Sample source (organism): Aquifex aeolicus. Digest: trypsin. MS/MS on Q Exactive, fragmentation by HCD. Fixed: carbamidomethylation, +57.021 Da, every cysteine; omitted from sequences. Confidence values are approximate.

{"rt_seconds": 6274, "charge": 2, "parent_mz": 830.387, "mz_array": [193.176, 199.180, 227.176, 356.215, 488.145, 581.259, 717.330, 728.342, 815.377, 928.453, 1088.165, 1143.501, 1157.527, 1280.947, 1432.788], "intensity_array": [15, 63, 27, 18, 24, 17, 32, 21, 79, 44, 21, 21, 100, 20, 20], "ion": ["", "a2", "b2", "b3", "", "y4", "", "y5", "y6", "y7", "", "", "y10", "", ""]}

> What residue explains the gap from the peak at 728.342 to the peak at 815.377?
The residue mass of serine (S) is 87.032, which matches the gap of 87.035.

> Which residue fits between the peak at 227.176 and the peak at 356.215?
The spacing comes out at 129.039. That corresponds to glutamate (E), residue mass 129.043.

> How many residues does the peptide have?
Residue count: 14.

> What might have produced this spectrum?
1. LIEM(ox)GGDISFENYR 99%